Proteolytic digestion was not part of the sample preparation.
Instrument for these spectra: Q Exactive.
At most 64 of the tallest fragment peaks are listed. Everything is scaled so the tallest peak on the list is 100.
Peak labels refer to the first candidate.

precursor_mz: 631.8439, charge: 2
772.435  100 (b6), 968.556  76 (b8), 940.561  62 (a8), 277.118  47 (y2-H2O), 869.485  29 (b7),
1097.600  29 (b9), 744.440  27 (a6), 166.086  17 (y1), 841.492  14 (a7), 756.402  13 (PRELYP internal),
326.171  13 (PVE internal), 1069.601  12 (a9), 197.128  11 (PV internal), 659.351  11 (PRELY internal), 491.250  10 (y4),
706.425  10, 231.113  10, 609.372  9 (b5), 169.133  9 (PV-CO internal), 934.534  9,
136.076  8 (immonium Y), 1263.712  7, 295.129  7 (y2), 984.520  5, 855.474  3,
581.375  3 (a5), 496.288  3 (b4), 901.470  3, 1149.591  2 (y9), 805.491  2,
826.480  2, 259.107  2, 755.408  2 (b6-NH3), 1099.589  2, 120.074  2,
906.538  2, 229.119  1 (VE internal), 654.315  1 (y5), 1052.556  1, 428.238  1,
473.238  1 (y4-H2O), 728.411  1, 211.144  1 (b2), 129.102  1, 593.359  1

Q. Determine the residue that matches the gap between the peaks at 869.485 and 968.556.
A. That is a gap of 99.071, so it matches valine (V) (residue mass 99.068).

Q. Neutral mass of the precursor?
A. 1261.673 Da; that is (m/z − 1.00728) times 2.

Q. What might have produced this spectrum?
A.
#1 LPRELYPVEF (confident, 99%)

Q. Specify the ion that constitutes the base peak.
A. The peak at m/z 772.435 comes from b6, that is, the first 6 residues (LPRELY), charge 1+.

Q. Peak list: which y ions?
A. y1, y2, y4, y5 and y9.